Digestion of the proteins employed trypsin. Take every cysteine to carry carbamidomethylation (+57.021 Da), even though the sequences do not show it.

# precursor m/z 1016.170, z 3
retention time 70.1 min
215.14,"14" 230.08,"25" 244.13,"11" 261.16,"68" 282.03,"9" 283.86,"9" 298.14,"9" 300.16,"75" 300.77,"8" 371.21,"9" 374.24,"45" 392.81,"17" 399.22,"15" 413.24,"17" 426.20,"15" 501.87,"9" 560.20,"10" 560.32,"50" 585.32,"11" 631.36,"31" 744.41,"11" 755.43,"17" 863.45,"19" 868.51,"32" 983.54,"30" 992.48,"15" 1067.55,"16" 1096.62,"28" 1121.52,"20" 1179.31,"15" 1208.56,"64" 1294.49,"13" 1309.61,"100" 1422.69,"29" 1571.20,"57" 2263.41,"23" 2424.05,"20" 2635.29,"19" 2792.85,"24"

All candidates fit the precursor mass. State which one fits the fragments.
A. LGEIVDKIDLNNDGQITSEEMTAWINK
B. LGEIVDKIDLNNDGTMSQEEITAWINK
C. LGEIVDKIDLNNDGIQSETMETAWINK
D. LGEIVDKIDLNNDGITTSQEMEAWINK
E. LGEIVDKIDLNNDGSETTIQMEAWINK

It's A: LGEIVDKIDLNNDGQITSEEMTAWINK. Matched b and y ions: 16 for A, 11 for B, 13 for C, 11 for D and 11 for E.

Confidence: almost certain
Peak annotations:
  1309.61 y11
  300.16 b3
  261.16 y2
  1208.56 y10
  560.32 y4
  374.24 y3
  868.51 b8
  631.36 y5
  983.54 b9
  1422.69 y12
  1096.62 b10
  230.08 ND internal
  1121.52 y9
  863.45 y7
  413.24 b4
  755.43 b7
  399.22 GEIV internal
  992.48 y8
  215.14 IT internal
  244.13 y2-NH3
  371.21 AWI internal